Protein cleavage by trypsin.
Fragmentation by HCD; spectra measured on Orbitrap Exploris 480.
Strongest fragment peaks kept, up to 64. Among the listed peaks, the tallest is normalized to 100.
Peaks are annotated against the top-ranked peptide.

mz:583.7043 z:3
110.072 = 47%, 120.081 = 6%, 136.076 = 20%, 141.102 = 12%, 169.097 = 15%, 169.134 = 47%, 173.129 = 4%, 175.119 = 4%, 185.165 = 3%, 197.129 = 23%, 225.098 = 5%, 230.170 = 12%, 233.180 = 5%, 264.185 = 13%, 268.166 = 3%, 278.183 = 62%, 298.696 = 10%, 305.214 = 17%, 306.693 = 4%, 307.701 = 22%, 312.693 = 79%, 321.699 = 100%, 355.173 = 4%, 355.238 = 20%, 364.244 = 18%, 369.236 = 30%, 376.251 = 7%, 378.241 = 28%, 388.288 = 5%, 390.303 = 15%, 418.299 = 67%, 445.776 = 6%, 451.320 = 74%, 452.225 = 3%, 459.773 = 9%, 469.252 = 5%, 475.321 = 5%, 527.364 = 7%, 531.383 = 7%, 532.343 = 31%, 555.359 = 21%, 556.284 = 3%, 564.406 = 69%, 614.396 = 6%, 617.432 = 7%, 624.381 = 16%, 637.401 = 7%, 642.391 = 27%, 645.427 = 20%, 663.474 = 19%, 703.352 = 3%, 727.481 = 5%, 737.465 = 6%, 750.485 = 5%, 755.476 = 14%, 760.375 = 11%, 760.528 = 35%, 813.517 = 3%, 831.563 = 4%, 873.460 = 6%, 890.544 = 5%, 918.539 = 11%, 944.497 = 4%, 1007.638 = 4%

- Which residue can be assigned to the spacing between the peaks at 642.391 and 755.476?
  The distance between the peaks is 113.085, which fits the residue mass of leucine or isoleucine (L/I), 113.084.

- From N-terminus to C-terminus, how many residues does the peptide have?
  A total of 10 residues.

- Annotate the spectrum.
  immonium H at 110.072, immonium Y at 136.076, int. AP-CO at 141.102, int. AP at 169.097, int. PV-CO at 169.134, int. PV at 197.129, int. HS at 225.098, int. APV at 268.166, b(2)²⁺ at 278.183, cleaved tag at 305.214, b(3)-H2O²⁺ at 312.693, b(3)²⁺ at 321.699, b(4)-H2O²⁺ at 369.236, b(4)²⁺ at 378.241, a(1) at 390.303, b(1) at 418.299, y(1) at 451.320, b(5)²⁺ at 459.773, a(2) at 527.364, b(2) at 555.359, y(2) at 564.406, a(3) at 614.396, b(3)-H2O at 624.381, b(3) at 642.391, y(3) at 663.474, a(4) at 727.481, b(4)-H2O at 737.465, b(4) at 755.476, y(4) at 760.528, y(5) at 831.563, a(5) at 890.544, b(5) at 918.539

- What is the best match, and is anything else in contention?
  [TMTpro]-LHSLYAPVIK[TMTpro], probability 0.99

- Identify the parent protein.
  Phosphatidylinositol 3,4,5-trisphosphate-dependent Rac exchanger 1 protein (Prex1, Q69ZK0), residues 516 to 525.

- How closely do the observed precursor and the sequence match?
  With a calculated m/z of 583.7021, the error comes to +3.7 ppm.

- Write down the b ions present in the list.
  b1, b2, b3, b4 and b5.